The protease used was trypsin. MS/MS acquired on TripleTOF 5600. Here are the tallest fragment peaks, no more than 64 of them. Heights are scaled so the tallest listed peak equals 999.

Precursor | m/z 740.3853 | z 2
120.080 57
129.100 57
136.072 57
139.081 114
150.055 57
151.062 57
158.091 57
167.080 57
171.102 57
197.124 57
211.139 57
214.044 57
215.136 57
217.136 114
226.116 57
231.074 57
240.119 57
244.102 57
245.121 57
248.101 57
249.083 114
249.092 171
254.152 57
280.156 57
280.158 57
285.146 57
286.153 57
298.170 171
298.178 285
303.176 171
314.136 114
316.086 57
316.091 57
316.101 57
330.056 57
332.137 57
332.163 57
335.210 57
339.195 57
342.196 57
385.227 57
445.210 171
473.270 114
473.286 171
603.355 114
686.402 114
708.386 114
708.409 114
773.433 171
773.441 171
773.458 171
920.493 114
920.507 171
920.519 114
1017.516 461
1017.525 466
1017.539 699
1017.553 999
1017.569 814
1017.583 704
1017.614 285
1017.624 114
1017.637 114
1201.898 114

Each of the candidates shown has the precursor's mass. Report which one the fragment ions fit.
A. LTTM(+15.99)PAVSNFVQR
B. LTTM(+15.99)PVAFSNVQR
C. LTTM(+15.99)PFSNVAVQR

The answer is C.

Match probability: 99%
Interpreted peaks: 120.080 [immonium F], 158.091 [y1-NH3], 215.136 [b2], 286.153 [y2-NH3], 298.178 [b3-H2O], 303.176 [y2], 332.163 [int. PFS], 445.210 [b4-H2O], 473.286 [y4], 686.402 [y6], 708.386 [precursor-CH4SO 2+], 773.433 [y7], 920.493 [y8], 1017.553 [y9]